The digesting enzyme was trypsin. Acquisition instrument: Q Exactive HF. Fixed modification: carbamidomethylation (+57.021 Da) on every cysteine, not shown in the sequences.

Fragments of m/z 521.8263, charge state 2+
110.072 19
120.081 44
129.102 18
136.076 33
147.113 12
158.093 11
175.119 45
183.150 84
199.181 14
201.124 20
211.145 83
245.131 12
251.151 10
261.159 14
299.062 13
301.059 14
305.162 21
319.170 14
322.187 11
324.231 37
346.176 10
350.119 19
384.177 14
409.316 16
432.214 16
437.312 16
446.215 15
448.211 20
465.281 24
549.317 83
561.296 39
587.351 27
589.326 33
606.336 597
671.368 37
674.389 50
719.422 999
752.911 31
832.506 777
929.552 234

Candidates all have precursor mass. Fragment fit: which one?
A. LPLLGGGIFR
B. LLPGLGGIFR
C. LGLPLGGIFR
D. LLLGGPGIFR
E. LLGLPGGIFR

Which one? A, LPLLGGGIFR.

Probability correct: 99%
Interpreted peaks: 719.42 y7, 832.51 y8, 606.34 y6, 929.55 y9, 183.15 a2, 549.32 y5, 211.15 b2, 175.12 y1, 120.08 F immonium, 324.23 b3, 465.28 y9++, 305.16 y2-NH3, 437.31 b4, 409.32 a4, 261.16 internal IF, 322.19 y2, 158.09 y1-NH3